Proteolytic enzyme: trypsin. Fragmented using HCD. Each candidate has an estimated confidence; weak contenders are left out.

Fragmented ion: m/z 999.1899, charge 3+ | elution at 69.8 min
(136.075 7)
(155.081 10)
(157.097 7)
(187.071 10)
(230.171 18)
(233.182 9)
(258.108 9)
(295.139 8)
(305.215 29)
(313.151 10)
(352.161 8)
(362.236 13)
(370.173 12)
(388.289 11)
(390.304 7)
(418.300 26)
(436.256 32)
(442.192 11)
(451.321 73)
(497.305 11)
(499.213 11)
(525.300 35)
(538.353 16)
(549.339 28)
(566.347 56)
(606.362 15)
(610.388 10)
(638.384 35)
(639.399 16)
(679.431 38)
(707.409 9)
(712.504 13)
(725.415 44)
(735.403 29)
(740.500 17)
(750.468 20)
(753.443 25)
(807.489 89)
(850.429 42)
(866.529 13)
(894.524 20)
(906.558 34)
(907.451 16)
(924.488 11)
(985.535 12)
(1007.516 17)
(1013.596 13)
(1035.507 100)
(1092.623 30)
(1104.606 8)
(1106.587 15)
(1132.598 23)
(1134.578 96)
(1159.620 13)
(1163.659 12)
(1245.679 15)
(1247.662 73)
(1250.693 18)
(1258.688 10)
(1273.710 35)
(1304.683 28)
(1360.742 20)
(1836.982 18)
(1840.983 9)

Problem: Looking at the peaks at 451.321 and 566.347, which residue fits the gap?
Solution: That is a gap of 115.026, so it matches aspartate (D) (residue mass 115.027).

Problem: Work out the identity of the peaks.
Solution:
  451.321 y1 +K[+304.2071]
  566.347 y2 +D
  679.431 y3 +L
  750.468 y4 +A
  807.489 y5 +G
  906.558 y6 +V
  1092.623 y8 +GE
  1163.659 y9 +A
  1250.693 y10 +S
  436.256 b1 +[+304.2071]-M
  549.339 b2 +L
  606.362 b3 +G
  735.403 b4 +E
  850.429 b5 +D
  907.451 b6 +G
  1035.507 b7 +Q
  1134.578 b8 +V
  1247.662 b9 +I
  1304.683 b10 +G
  707.409 a4
  1007.516 a7
  1106.587 a8
  155.081 internal GP
  157.097 internal VG
  187.071 internal GE
  258.108 internal QE
  295.139 internal PSQ-H2O
  313.151 internal PSQ
  370.173 internal GPSQ
  442.192 internal PSQE
  305.215 tag ion

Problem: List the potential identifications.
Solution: [+304.2071]-MLGEDGQVIGPSQESAGEVGALDK[+304.2071]
Conf.: 99%
Probably co-isolated: [+304.2071]-GYISPYFINTSK[+304.2071] (2+), giving b2 525.300, y2 538.353, b3 638.384, y3 639.399, b4 725.415, y4 753.443, y5 866.529, b6 985.535, y6 1013.596, b7 1132.598, b8 1245.679, y8 1273.710, y9 1360.742